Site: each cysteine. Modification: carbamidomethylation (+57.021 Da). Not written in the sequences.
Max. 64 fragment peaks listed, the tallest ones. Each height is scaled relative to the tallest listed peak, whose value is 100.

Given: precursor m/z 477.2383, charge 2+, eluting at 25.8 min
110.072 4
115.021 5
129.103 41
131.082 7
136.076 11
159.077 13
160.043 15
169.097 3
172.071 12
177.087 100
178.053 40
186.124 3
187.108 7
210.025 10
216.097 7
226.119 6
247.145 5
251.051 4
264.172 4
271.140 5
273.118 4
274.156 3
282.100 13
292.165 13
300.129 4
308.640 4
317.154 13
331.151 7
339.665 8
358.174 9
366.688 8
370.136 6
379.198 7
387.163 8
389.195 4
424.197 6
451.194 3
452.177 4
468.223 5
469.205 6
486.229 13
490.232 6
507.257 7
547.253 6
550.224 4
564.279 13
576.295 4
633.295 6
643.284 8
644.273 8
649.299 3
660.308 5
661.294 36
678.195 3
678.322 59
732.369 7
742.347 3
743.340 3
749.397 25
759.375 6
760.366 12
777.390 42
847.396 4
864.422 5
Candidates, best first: {"KYSQGNVSA": "99%"}
Mods: none
Chemical formula: C40H64N12O15
Matched intensity: 64%
Cleavages seen: 7 of 8
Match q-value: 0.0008
Observed mass: 952.462 Da
Termini: one end was not made by the enzyme
Order not shown by the fragments: K1-Y2
Annotation:
- 177.087: y2
- 678.322: b6
- 777.390: b7
- 661.294: b6-NH3
- 749.397: a7
- 159.077: y2-H2O
- 564.279: b5
- 292.165: b2
- 760.366: b7-NH3
- 172.071: GN internal
- 136.076: immonium Y
- 358.174: GNVS internal
- 387.163: SQGN internal
- 339.665: b6²⁺
- 507.257: b4
- 187.108: VS internal
- 216.097: SQ internal
- 379.198: b3
- 331.151: b6-NH3²⁺
- 424.197: b8-NH3²⁺
- 759.375: b7-H2O
- 490.232: b4-NH3
- 547.253: b5-NH3
- 660.308: b6-H2O
- 271.140: GNV internal
- 864.422: b8
- 300.129: QGN internal
- 273.118: SQG internal
- 847.396: b8-NH3
- 264.172: a2
- 389.195: b7²⁺
- 169.097: VS-H2O internal
- 274.156: b2-H2O

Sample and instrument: Cleaved with trypsin. These are HCD spectra acquired on Q Exactive.